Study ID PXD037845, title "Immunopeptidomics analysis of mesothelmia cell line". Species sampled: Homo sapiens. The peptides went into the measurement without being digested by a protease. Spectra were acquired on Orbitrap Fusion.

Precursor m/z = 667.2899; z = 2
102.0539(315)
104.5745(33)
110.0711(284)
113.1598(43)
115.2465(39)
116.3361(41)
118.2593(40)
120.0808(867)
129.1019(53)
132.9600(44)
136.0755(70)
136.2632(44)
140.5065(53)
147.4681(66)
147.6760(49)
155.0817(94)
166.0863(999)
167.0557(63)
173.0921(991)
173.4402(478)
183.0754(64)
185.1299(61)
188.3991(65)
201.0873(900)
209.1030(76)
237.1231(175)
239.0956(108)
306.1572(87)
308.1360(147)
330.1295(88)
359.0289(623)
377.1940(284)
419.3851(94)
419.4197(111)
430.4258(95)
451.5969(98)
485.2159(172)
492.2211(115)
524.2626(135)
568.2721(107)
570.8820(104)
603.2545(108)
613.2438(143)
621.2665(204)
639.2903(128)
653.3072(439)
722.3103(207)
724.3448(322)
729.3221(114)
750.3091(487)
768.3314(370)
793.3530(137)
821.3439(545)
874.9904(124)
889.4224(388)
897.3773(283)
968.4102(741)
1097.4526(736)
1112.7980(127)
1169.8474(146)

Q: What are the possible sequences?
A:
* AEEDPAHAFEAF: 99%

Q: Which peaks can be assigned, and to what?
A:
166.0863 y1
237.1231 y2
889.4224 y8
201.0873 b2
330.1295 b3
613.2438 b6
750.3091 b7
821.3439 b8
968.4102 b9
1097.4526 b10
183.0754 b2-H2O
173.0921 a2
722.3103 a7
793.3530 a8
209.1030 AH internal
306.1572 PAH internal
377.1940 PAHA internal
485.2159 HAFE internal
524.2626 PAHAF internal
653.3072 PAHAFE internal
102.0539 E immonium
110.0711 H immonium
120.0808 F immonium

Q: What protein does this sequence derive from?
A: Serine/threonine-protein kinase SIK2 (SIK2, Q9H0K1), residues 462 to 473.

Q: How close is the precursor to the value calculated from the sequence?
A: Against the calculated m/z of 667.2884, the error is +2.2 ppm.